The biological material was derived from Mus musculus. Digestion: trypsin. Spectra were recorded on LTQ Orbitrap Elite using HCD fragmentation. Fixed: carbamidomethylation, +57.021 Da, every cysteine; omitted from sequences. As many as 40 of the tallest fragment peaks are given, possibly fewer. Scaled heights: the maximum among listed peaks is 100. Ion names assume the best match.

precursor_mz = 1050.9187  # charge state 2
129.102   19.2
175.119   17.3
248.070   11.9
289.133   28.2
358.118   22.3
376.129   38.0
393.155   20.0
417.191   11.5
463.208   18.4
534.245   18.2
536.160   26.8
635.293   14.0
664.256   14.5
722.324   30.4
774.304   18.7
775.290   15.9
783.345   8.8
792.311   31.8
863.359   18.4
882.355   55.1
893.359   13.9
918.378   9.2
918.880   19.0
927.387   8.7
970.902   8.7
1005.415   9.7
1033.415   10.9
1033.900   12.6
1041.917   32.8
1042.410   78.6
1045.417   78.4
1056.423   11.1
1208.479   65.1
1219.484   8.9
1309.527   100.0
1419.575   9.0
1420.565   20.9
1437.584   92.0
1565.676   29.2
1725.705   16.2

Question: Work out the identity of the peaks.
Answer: y1 = 175.119 | y3 = 463.208 | y4 = 534.245 | y5 = 635.293 | y6 = 722.324 | y7 = 882.355 | y8 = 1045.417 | y9 = 1208.479 | y10 = 1309.527 | y11 = 1437.584 | y12 = 1565.676 | y12^2 = 783.345 | y13 = 1725.705 | y13^2 = 863.359 | y14^2 = 927.387 | y15^2 = 970.902 | b2 = 248.070 | b3 = 376.129 | b4 = 536.160 | b5 = 664.256 | b6 = 792.311 | b7 = 893.359 | b8 = 1056.423 | b9 = 1219.484 | y11-H2O = 1419.575 | y11-NH3 = 1420.565 | y14-H2O^2 = 918.378 | y14-NH3^2 = 918.880 | b3-H2O = 358.118 | b6-H2O = 774.304 | b6-NH3 = 775.290 | prec-H2O^2 = 1041.917 | prec-NH3^2 = 1042.410 | internal CK = 289.133 | internal QCK = 417.191

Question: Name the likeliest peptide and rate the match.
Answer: CSQCKQTYYCSTACQR (firm, 99%)